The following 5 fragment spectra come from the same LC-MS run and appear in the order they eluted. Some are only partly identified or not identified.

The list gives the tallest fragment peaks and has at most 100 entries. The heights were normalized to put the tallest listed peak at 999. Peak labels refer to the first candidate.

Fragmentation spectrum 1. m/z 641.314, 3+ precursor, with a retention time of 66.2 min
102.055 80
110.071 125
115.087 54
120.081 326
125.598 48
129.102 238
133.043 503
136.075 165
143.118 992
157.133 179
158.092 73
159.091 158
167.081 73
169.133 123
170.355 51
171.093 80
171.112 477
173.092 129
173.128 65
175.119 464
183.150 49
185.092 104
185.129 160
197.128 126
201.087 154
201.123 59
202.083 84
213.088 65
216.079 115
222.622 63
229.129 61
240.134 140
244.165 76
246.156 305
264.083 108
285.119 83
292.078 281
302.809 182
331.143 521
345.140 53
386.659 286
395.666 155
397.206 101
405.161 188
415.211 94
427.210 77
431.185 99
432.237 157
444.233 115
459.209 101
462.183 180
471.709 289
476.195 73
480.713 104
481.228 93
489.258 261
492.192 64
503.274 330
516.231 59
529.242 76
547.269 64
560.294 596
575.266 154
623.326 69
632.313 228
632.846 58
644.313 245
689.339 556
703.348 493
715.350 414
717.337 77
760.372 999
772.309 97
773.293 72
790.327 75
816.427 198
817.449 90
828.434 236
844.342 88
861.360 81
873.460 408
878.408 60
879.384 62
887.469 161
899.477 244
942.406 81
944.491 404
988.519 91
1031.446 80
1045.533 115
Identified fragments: {"imm(C(cam))": 133.043, "a2": 143.118, "y1-NH3": 158.092, "imm(W)": 159.091, "b2": 171.112, "y1": 175.119, "y2-NH3": 229.129, "y2": 246.156, "b3": 331.143, "C(cam)ML internal": 405.161, "y3-NH3": 415.211, "y3": 432.237, "b4": 462.183, "C(cam)MLS internal": 492.192, "y4": 503.274, "a5": 547.269, "b5": 575.266, "y5": 689.339, "y6": 760.372, "y7": 873.460, "y8": 944.491, "y9": 1045.533}
Rank 1: AVC(cam)MLSNTTAIAE(cam)AWAR (confidence 65%); or something unlisted (confidence 35%)

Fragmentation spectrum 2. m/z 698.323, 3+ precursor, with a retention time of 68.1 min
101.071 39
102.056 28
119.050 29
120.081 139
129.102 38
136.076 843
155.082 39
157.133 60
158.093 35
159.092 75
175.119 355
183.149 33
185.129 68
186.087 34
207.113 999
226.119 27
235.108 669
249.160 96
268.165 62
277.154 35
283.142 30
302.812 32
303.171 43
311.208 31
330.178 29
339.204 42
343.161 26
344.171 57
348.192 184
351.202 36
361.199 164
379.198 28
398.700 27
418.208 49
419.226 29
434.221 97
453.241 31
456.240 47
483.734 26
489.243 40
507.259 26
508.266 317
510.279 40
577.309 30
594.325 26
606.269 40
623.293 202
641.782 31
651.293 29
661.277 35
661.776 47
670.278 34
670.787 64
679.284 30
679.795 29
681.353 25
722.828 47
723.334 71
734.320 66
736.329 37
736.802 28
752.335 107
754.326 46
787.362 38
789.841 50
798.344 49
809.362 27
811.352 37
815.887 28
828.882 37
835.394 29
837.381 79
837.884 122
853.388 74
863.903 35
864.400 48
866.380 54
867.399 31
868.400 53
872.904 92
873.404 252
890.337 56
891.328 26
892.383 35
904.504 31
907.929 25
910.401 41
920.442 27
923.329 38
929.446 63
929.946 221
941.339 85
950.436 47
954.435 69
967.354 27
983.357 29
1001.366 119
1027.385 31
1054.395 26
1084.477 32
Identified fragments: {"imm(Q)": 101.071, "imm(E)": 102.056, "imm(F)": 120.081, "imm(Y)": 136.076, "GP internal": 155.082, "IA-CO internal": 157.133, "y1-NH3": 158.093, "imm(W)": 159.092, "y1": 175.119, "IA internal": 185.129, "QG internal": 186.087, "a2": 207.113, "b2": 235.108, "YI-CO internal": 249.160, "GPL internal": 268.165, "YI internal": 277.154, "QGP internal": 283.142, "b3-H2O": 330.178, "GPLA internal": 339.204, "y2-NH3": 344.171, "b3": 348.192, "y2": 361.199, "b4": 419.226, "y3": 508.266, "y4-NH3": 606.269, "y4": 623.293, "y5-H2O": 734.320, "y5": 752.335, "y14++": 837.884, "y6": 853.388, "y15-H2O++": 864.400, "y15++": 873.404, "y16++": 929.946, "y7": 954.435}
Rank 1: AYIATQGPLAETTEDFWR plus an aluminium ion in place of three protons (+23.958 Da), site not determined (confidence 90%)

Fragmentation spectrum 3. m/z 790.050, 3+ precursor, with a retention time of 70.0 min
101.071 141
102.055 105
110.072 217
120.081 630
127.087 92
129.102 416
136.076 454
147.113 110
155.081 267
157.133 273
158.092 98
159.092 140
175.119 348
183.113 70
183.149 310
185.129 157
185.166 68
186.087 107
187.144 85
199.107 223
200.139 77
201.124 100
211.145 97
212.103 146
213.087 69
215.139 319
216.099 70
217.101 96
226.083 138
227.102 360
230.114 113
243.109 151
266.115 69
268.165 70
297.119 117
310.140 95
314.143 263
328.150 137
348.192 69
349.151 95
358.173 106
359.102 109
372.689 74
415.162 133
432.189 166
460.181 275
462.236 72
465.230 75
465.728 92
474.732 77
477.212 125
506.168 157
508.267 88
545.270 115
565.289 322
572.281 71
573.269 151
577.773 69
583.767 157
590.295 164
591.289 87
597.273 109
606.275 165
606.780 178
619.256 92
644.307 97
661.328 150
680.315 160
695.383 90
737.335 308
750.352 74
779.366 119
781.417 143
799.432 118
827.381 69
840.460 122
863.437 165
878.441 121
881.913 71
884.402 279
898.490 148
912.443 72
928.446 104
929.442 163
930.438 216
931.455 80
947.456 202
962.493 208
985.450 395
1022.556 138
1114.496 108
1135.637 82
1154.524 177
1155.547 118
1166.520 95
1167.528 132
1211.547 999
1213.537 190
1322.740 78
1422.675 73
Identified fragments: {"a1": 101.071, "imm(E)": 102.055, "imm(F)": 120.081, "GP-CO internal": 127.087, "imm(Y)": 136.076, "GP internal": 155.081, "IA-CO internal": 157.133, "y1-NH3": 158.092, "imm(W)": 159.092, "y1": 175.119, "PL-CO internal": 183.149, "IA internal": 185.129, "NA internal": 186.087, "PE-CO internal": 199.107, "PL internal": 211.145, "TQ-H2O internal": 212.103, "b2-NH3": 226.083, "PE internal": 227.102, "TQ internal": 230.114, "b2": 243.109, "GPL internal": 268.165, "b3-NH3": 297.119, "PET-H2O internal": 310.140, "b3": 314.143, "PET internal": 328.150, "AYI internal": 348.192, "NAY internal": 349.151, "ATQG internal": 358.173, "b4-NH3": 460.181, "NAYI internal": 462.236, "b4": 477.212, "y3": 508.267, "b5-H2O": 572.281, "b5-NH3": 573.269, "b5": 590.295, "y9-H2O++": 597.273, "y9++": 606.275, "y9++ M+1": 606.780, "b6-NH3": 644.307, "b6": 661.328, "y4": 680.315, "y5": 737.335, "y6": 884.402, "b9-H2O": 929.442, "b9-NH3": 930.438, "b9": 947.456, "y7": 985.450, "y8": 1114.496, "y9": 1211.547}
Rank 1: QNAYIATQGPLPETFGD(cam)FWR (confidence 70%); or something unlisted (confidence 30%)

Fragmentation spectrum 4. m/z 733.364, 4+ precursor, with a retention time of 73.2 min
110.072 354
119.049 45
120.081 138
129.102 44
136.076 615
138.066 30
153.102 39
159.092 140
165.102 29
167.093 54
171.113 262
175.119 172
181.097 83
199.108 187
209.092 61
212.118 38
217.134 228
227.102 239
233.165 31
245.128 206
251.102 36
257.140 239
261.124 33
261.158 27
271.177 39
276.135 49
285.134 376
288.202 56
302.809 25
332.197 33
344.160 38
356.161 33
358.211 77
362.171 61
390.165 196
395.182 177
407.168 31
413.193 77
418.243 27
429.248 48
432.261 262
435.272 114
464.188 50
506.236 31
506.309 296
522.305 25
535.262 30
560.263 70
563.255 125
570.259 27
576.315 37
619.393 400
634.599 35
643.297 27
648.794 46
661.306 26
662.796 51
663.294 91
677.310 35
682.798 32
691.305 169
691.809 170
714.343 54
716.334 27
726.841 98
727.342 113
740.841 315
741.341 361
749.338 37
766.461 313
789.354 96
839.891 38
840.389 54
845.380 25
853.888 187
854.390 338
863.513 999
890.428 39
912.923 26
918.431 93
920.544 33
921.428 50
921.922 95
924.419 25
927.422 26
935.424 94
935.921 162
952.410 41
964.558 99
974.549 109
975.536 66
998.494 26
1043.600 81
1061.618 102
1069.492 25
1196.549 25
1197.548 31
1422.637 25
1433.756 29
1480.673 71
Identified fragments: {"imm(H)": 110.072, "imm(F)": 120.081, "imm(Y)": 136.076, "imm(W)": 159.092, "PT-CO internal": 171.113, "y1": 175.119, "PT-H2O internal": 181.097, "PT internal": 199.108, "PE-H2O internal": 209.092, "PF-CO internal": 217.134, "PE internal": 227.102, "FL-CO internal": 233.165, "PF internal": 245.128, "a2": 257.140, "YP internal": 261.124, "FL internal": 261.158, "y2-NH3": 271.177, "FQ internal": 276.135, "b2": 285.134, "y2": 288.202, "FLA internal": 332.197, "YPT-H2O internal": 344.160, "PFL internal": 358.211, "YPT internal": 362.171, "PEY internal": 390.165, "b3-H2O": 395.182, "PDH(cam) internal": 407.168, "b3": 413.193, "y3-NH3": 418.243, "PFLA internal": 429.248, "y7++": 432.261, "y3": 435.272, "PDH(cam)G internal": 464.188, "FTAW internal": 506.236, "y4": 506.309, "y9-H2O++": 522.305, "b4": 560.263, "PDH(cam)GV internal": 563.255, "PFLAF internal": 576.315, "y5": 619.393, "b5-H2O": 643.297, "b5": 661.306, "b10++": 662.796, "b11-NH3++": 682.798, "b11++": 691.305, "b11++ M+1": 691.809, "b6-H2O": 714.343, "b12++": 740.841, "b12++ M+1": 741.341, "y6": 766.461, "b14-NH3++": 845.380, "b14++": 853.888, "b14++ M+1": 854.390, "y7": 863.513, "a7": 890.428, "b7": 918.431, "b15++": 935.424, "b15++ M+1": 935.921, "y8": 964.558, "y17-NH3++": 998.494, "y9-H2O": 1043.600, "y9": 1061.618, "y12-NH3": 1433.756, "b12": 1480.673}
Rank 1: HFQFTAWPDH(cam)GVPEYPTPFLAFLR (confidence 60%); or HFQFTAWPD(cam)HGVPEYPTPFLAFLR (confidence 15%); or something unlisted (confidence 25%)
These differ only in where the modification sits.

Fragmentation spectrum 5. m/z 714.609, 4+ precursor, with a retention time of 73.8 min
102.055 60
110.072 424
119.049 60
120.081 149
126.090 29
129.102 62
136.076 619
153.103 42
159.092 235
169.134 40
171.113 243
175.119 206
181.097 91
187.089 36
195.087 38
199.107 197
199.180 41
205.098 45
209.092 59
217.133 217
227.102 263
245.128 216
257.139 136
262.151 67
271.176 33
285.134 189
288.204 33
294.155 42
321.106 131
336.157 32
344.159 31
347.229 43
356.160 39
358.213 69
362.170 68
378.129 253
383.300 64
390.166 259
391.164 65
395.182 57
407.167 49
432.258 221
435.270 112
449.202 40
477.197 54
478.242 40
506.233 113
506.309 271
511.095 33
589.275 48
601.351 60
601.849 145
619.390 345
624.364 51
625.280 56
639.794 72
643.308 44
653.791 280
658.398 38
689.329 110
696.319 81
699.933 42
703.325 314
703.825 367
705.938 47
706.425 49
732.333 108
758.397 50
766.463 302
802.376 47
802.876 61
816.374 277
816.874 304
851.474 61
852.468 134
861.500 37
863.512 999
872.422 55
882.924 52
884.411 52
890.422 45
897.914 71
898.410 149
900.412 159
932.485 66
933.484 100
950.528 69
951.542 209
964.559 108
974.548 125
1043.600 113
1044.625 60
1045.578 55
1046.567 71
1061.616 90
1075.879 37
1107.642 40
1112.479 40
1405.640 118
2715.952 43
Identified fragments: {"imm(E)": 102.055, "imm(H)": 110.072, "imm(F)": 120.081, "imm(Y)": 136.076, "imm(W)": 159.092, "PT-CO internal": 171.113, "y1": 175.119, "PT-H2O internal": 181.097, "HG internal": 195.087, "PT internal": 199.107, "PE-H2O internal": 209.092, "PF-CO internal": 217.133, "PE internal": 227.102, "PF internal": 245.128, "a2": 257.139, "y2-NH3": 271.176, "b2": 285.134, "y2": 288.204, "HGV internal": 294.155, "YPT-H2O internal": 344.159, "PFL internal": 358.213, "YPT internal": 362.170, "PEY internal": 390.166, "b3-H2O": 395.182, "PDHG internal": 407.167, "y7++": 432.258, "y3": 435.270, "PDHGV internal": 506.233, "y4": 506.309, "y5": 619.390, "b10++": 625.280, "b11++": 653.791, "b6-H2O": 696.319, "b12++": 703.325, "b12++ M+1": 703.825, "y6": 766.463, "b14++": 816.374, "b14++ M+1": 816.874, "y7": 863.512, "a7": 872.422, "b15++": 897.914, "b15++ M+1": 898.410, "b7": 900.412, "y8": 964.559, "y9-H2O": 1043.600, "y9": 1061.616, "b9": 1112.479, "b12": 1405.640}
Rank 1: HFQFT(-h2o)AWPDHGVPEYPTPFLAFLR (confidence 70%); or HFQFTAWPD(-h2o)HGVPEYPTPFLAFLR (confidence 10%); or something unlisted (confidence 20%)
These differ only in where the modification sits.

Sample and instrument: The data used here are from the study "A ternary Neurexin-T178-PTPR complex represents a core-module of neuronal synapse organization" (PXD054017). Species listed for the study: Mus musculus and Rattus norvegicus. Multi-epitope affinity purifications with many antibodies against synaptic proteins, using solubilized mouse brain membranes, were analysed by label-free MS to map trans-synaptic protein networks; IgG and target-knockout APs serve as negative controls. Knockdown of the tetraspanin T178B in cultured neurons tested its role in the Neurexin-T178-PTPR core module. Peptides were generated by digestion with trypsin.